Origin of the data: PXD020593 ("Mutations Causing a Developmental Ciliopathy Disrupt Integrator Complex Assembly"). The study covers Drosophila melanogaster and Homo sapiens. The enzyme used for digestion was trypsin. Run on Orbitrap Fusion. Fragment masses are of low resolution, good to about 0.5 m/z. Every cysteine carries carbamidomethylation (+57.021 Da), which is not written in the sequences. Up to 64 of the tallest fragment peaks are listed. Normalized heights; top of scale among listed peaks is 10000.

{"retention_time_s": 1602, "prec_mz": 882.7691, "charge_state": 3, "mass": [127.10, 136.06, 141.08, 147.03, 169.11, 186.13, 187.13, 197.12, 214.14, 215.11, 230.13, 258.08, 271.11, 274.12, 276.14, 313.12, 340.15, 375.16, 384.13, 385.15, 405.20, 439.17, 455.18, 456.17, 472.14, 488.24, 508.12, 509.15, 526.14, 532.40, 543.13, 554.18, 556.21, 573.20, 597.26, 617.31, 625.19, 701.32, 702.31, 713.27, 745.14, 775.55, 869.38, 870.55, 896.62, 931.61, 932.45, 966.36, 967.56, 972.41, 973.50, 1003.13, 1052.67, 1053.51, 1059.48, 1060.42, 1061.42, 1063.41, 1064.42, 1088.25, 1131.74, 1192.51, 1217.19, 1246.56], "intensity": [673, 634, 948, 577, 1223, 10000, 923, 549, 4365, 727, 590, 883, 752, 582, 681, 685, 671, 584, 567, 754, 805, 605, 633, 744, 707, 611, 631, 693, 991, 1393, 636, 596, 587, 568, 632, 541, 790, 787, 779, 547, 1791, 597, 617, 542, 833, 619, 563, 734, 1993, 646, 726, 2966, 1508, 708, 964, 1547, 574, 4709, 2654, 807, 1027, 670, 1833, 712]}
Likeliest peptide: NVGNSAVAAALELEDEPPHDELVEK (near certain)
Chemical formula: C113H180N30O43 | Mass error: +1.3 ppm | Explained intensity: 65% | Cleavages seen: 18 of 24 | Organism: Drosophila melanogaster
Matched peaks:
a2 186.13
y9 1063.41
b2 214.14
y18^2 1003.13
y9 iso1 1064.42
y17^2 967.56
y23^2 1217.19
y19^2 1052.67
y9^2 532.40
y21^2 1131.74
b6-17 526.14
y2-18 258.08
y15^2 896.62
y20^2 1088.25
b7-17 625.19
b4 385.15
b3 271.11
y8 966.36
b5 472.14
y2 276.14
y10 1192.51
b6 543.13
b5-17 455.18
y7 869.38
y4 488.24
y13^2 775.55
y3 375.16
y1 147.03
b2-17 197.12
b8 713.27
y5 617.31